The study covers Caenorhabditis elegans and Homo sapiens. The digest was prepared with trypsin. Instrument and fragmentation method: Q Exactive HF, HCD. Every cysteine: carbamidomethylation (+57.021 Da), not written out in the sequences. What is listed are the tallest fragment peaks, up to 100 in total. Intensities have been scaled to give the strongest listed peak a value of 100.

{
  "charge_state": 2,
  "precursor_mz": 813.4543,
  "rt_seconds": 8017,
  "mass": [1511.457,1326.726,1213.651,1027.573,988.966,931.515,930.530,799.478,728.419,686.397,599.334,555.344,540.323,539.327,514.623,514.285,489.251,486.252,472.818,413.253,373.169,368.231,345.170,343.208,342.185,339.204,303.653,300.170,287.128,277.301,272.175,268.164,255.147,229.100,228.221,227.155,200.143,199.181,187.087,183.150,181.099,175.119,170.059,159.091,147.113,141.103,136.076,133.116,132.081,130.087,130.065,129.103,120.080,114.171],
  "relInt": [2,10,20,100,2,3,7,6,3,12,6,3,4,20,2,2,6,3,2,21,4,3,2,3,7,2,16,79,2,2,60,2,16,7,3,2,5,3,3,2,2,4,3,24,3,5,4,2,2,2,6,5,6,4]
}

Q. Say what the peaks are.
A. 1027.573 = y9 | 300.170 = b2 | 272.175 = y2 | 159.091 = Imm-W | 413.253 = b3 | 539.327 = y5 | 1213.651 = y10 | 255.147 = y2-NH3 | 686.397 = y6 | 1326.726 = y11 | 342.185 = internal PML | 229.100 = internal PM | 799.478 = y7 | 599.334 = b4 | 120.080 = Imm-F | 489.251 = internal PMLF | 175.119 = y1 | 343.208 = y3 | 514.285 = y9(2+) | 268.164 = internal PVA

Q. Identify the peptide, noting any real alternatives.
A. WLLWPMLFPVAPR (confidence 0.99)

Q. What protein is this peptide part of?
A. Helicase MOV-10 (MOV10, Q9HCE1, Homo sapiens), residues 467 to 479.